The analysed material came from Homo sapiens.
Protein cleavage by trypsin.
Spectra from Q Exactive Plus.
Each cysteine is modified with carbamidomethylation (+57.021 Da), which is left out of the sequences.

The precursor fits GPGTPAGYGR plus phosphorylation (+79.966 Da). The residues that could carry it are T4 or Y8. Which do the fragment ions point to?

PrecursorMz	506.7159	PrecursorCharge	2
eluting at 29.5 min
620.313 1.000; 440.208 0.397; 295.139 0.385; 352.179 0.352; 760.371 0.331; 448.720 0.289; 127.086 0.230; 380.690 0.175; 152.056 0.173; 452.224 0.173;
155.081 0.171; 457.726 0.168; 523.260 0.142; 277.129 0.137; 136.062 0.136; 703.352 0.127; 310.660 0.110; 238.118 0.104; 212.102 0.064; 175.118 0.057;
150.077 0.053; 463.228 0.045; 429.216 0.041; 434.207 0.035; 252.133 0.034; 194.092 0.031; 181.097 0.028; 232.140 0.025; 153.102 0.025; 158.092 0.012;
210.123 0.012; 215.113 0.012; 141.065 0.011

Answer: T4 (GPGT(+79.97)PAGYGR). T4 accounts for y4 at 452.224, y5 at 523.260 and y6 at 620.313, which Y8 cannot do.

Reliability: 99%
Labelled peaks: 620.313 (y6) | 295.139 (b4-H3PO4) | 352.179 (y7-H3PO4 2+) | 760.371 (y8-H3PO4) | 127.086 (a2) | 380.690 (y8-H3PO4 2+) | 452.224 (y4) | 155.081 (b2) | 457.726 (precursor-H3PO4 2+) | 523.260 (y5) | 703.352 (y7-H3PO4) | 310.660 (y6 2+) | 212.102 (b3) | 175.118 (y1) | 463.228 (b6-H3PO4) | 429.216 (y9-H3PO4 2+) | 194.092 (b3-H2O) | 232.140 (y2) | 158.092 (y1-NH3) | 215.113 (y2-NH3)